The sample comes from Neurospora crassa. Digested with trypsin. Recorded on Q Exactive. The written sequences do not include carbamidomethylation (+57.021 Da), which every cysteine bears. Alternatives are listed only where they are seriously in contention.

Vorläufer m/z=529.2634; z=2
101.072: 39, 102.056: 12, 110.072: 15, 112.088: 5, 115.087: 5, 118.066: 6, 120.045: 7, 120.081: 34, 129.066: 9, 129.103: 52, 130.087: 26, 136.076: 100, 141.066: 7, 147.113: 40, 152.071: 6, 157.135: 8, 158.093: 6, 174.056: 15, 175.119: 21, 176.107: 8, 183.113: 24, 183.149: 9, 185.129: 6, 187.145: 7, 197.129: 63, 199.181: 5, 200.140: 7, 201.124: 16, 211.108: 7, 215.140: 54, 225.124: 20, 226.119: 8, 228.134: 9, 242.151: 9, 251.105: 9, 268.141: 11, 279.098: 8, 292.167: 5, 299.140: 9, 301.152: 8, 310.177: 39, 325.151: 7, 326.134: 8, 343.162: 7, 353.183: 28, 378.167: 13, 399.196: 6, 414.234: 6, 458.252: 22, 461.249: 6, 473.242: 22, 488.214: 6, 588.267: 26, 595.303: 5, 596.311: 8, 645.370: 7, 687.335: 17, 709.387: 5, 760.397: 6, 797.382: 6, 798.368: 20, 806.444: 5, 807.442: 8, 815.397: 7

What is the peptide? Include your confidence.
ELQVDYYK
Estimated probability: 0.99

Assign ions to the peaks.
mz,ion
101.07,immonium Q
102.06,a1
129.10,y1-H2O
130.09,y1-NH3
136.08,immonium Y
147.11,y1
200.14,int QV-CO
215.14,a2
225.12,b2-H2O
228.13,int QV
242.15,int LQ
251.11,int DY-CO
279.10,int DY
292.17,y2-H2O
310.18,y2
343.16,int QVD
353.18,b3-H2O
378.17,int VDY
399.20,y6-H2O++
473.24,y3
588.27,y4
687.34,y5
797.38,y6-H2O
798.37,y6-NH3
815.40,y6